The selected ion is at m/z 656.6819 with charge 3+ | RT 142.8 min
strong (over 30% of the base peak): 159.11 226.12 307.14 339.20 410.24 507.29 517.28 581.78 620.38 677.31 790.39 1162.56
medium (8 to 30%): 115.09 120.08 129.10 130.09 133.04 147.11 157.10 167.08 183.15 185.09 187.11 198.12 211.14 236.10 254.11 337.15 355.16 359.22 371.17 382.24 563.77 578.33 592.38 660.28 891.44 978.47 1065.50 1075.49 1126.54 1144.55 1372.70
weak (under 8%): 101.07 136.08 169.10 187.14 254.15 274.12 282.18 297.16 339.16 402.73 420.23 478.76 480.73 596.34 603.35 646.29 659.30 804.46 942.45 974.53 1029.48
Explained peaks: 147.11 -> y1 +K, 307.14 -> y2 +C(+57.02), 420.23 -> y3 +I, 517.28 -> y4 +P, 677.31 -> y5 +C(+57.02), 339.16 -> y5++, 790.39 -> y6 +L, 891.44 -> y7 +T, 978.47 -> y8 +S, 1065.50 -> y9 +S, 1162.56 -> y10 +P, 581.78 -> y10++, 1372.70 -> y12 +PL, 187.11 -> b2 +SV, 596.34 -> b6, 129.10 -> y1-H2O, 130.09 -> y1-NH3, 660.28 -> y5-NH3, 480.73 -> y8-H2O++, 1144.55 -> y10-H2O, 169.10 -> b2-H2O, 507.29 -> b5-H2O, 578.33 -> b6-H2O, 159.11 -> a2, 157.10 -> int(PS-CO), 167.08 -> int(PS-H2O), 183.15 -> int(PL-CO), 185.09 -> int(PS), 198.12 -> int(PQ-CO), 211.14 -> int(PL), 226.12 -> int(PQ), 274.12 -> int(LC(+57.02)), 282.18 -> int(IAP), 339.20 -> int(PQI), 371.17 -> int(LC(+57.02)P), 410.24 -> int(PQIA), 620.38 -> int(PQIAPL), 646.29 -> int(PSSTLC(+57.02)), 101.07 -> immonium Q, 133.04 -> immonium C(cam)
Match: SVPQIAPLPSSTLC(+57.02)PIC(+57.02)K (confident, 99%)
Modifications: carbamidomethylation on C14 and carbamidomethylation on C17; Calculated mass: 1967.0220 Da; Precursor error: +0.9 ppm; Share of listed intensity explained: 82%; Neutral mass: 1967.024 Da; Cleavage: one end was not made by the enzyme; Order taken from the database: S1-V2, P3-A6, P7-L8

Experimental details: The sample derives from Homo sapiens. The sample: material: brain; extract: sarkosyl-insoluble fraction; method: label-free LC-MS/MS, Q Exactive Plus. Protein cleavage by trypsin. Fragmentation = HCD.